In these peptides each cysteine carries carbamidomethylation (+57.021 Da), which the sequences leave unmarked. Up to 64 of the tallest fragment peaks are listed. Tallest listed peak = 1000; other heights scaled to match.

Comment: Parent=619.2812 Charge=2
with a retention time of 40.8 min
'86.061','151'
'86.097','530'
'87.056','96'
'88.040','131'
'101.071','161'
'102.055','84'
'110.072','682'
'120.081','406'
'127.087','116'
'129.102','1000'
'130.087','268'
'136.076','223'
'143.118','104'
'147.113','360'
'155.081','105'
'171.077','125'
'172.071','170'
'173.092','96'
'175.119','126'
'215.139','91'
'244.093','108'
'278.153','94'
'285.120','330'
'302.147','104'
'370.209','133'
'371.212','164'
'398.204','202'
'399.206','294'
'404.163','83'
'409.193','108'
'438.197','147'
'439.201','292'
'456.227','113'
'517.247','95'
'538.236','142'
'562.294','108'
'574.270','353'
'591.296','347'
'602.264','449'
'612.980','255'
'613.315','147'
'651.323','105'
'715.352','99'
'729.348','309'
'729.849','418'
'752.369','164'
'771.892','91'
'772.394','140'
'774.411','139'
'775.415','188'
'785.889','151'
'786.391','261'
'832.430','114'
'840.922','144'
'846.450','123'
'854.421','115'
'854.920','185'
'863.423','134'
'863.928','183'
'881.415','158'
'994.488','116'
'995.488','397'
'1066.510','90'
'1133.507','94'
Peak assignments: {"147.11": "y1 +K", "278.15": "y2 +M", "409.19": "y3 +M", "538.24": "y4 +E", "651.32": "y5 +I", "752.37": "y6 +T", "881.42": "y7 +E", "172.07": "b2 +NG", "129.10": "y1-H2O", "130.09": "y1-NH3", "87.06": "a1", "86.10": "imm L/I", "101.07": "imm Q", "102.06": "imm E"}
Proposed peptide: NGGQETIEMMK
How sure: 99%
Molecular formula: C49H84N14O19S2 | Calculated mass: 1236.5479 Da | Precursor error: -0.0 ppm | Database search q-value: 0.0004 | Protein match: Desmocollin-3 (DSC3, Q14574) | Organism: Homo sapiens | Order taken from the database: N1-G2, G3-Q4

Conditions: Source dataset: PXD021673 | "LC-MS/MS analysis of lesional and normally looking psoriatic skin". Derived from Homo sapiens. Digest: trypsin. Peptides were fragmented with HCD and the spectra were recorded on Q Exactive.